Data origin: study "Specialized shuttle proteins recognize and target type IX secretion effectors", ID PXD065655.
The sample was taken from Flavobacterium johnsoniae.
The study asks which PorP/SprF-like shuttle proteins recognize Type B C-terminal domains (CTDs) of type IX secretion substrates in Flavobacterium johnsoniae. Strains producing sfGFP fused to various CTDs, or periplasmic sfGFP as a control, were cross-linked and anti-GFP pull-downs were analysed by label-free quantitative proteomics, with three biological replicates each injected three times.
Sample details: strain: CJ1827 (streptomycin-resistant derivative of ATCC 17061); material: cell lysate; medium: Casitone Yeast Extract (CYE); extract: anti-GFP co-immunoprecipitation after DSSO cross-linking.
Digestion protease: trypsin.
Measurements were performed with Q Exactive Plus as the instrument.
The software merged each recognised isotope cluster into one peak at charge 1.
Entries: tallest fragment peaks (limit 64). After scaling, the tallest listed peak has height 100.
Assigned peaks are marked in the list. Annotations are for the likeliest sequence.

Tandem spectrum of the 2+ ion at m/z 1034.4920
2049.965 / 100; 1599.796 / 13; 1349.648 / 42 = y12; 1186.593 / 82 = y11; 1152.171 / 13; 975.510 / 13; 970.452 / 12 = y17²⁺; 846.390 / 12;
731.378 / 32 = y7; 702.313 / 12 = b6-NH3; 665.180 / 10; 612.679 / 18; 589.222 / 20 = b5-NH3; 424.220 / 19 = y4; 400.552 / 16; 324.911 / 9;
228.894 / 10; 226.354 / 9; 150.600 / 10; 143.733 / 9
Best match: QFDSQIYPDKDHGIYGGK [probable]
Calculated monoisotopic mass: 2066.9698 Da | Precursor mass error: -0.2 ppm | Explained intensity: 48% | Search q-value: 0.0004 | Protein: Dipeptidyl-peptidase-4 (SAMN05444388_101522, A0A1M5GQZ5) | Species: Flavobacterium johnsoniae | Precursor neutral mass: 2066.969 Da | Residues the ladder does not order: F2-I6, P8-D11, H12-I14, Y15-K18